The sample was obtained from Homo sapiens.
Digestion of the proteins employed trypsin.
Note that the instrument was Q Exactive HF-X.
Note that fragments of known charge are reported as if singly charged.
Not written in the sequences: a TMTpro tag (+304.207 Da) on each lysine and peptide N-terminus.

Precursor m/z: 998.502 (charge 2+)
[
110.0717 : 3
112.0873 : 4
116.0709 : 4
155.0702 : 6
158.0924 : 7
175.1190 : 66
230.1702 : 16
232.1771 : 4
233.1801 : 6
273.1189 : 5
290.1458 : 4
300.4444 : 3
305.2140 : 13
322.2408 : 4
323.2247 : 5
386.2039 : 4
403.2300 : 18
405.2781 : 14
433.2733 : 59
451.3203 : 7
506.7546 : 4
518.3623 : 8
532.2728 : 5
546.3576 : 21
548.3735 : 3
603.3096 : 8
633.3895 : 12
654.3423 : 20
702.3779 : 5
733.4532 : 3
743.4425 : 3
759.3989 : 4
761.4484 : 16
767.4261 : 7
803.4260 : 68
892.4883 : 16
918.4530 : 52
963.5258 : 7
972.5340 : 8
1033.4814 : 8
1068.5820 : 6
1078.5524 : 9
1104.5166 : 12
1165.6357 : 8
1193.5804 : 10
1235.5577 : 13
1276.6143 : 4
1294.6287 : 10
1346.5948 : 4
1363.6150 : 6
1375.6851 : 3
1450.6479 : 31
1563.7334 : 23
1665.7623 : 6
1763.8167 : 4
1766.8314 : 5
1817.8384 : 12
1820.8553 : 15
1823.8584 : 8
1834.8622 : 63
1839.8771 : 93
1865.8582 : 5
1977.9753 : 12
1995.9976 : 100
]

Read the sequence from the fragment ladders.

The precursor at m/z 998.502, charge 2+, has a neutral mass of 1994.989 Da.

Starting from water plus a proton (19.018), the y series reads from the C-terminus:
y1 175.1190: +156.1012 = R
y2 290.1458: +115.0268 = D
y3 403.2300: +113.0842 = L/I
y4 532.2728: +129.0428 = E
y5 603.3096: +71.0368 = A
y6 702.3779: +99.0683 = V
y7 803.4260: +101.0481 = T
y8 918.4530: +115.0270 = D
y9 1033.4814: +115.0284 = D
y10 1104.5166: +71.0352 = A
y11 1235.5577: +131.0411 = M
y12 1363.6150: +128.0573 = Q
y13 1450.6479: +87.0329 = S
y14 1563.7334: +113.0855 = L/I
What remains between the final y ion and the whole peptide (MH+)? 432.26 = Q with the terminal +304.21

b ions in order from the N-terminus, measured from a proton (1.007):
b1 433.2733: +432.2660 = Q with the terminal +304.21
b2 546.3576: +113.0843 = L/I
b3 633.3895: +87.0319 = S
b4 761.4484: +128.0589 = Q
b5 892.4883: +131.0399 = M
b6 963.5258: +71.0375 = A
b7 1078.5524: +115.0266 = D
b8 1193.5804: +115.0280 = D
b9 1294.6287: +101.0483 = T

QISQMADDTVAELDR matches; calculated mass 1994.990 Da. Caveat: nothing in these steps tells L from I.

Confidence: confident, 99%
Fragment annotation:
parent 1995.9976
y(7) 803.4260
y(1) 175.1190
b(1) 433.2733
y(8) 918.4530
y(13) 1450.6479
y(14) 1563.7334
b(2) 546.3576
y(3) 403.2300
b(4) 761.4484
b(5) 892.4883
a(1) 405.2781
y(11) 1235.5577
cleaved tag 305.2140
y(10) 1104.5166
b(3) 633.3895
b(9) 1294.6287
b(8) 1193.5804
b(7) 1078.5524
y(5) 603.3096
y(9) 1033.4814
a(2) 518.3623
b(6) 963.5258
y(1)-NH3 158.0924
y(12) 1363.6150
y(2)-NH3 273.1189
y(6) 702.3779
y(4) 532.2728
y(3)-NH3 386.2039
b(9)-H2O 1276.6143
y(12)-NH3 1346.5948
y(2) 290.1458
Imm-R-NH3 112.0873
a(4) 733.4532
b(4)-H2O 743.4425
b(10)-H2O 1375.6851